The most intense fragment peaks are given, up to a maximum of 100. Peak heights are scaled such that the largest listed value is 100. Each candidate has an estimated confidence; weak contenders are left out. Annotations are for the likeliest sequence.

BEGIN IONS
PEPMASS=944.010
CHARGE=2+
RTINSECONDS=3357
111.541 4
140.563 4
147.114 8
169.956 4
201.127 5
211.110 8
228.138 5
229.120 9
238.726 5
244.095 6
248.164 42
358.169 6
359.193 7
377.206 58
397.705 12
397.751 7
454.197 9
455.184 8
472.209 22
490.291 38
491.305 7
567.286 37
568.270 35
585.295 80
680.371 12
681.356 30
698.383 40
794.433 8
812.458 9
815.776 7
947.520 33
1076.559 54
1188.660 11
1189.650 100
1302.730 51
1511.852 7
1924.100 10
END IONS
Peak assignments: y1 = 147.114 | y2 = 248.164 | y3 = 377.206 | y4 = 490.291 | y8 = 947.520 | y9 = 1076.559 | y10 = 1189.650 | y11 = 1302.730 | b2 = 229.120 | b3 = 358.169 | b4 = 472.209 | b5 = 585.295 | b6 = 698.383 | y3-H2O = 359.193 | y13-H2O = 1511.852 | b2-H2O = 211.110 | b4-H2O = 454.197 | b4-NH3 = 455.184 | b5-H2O = 567.286 | b5-NH3 = 568.270 | b6-H2O = 680.371 | b6-NH3 = 681.356 | b7-NH3 = 794.433 | a2 = 201.127 | int. NL = 228.138 | int. EN = 244.095
Proposed peptide: EVENLILEN[Deamidated]TQLLETK [more likely than not, 65%]; alternatively EVENLILENTQ[Deamidated]LLETK [less likely, 35%]
Source protein: C-Jun-amino-terminal kinase-interacting protein 4 (SPAG9, O60271); Residues: 409-424; Organism: Homo sapiens

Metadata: Species: Homo sapiens. The digestion used trypsin. Fragmentation was done with HCD.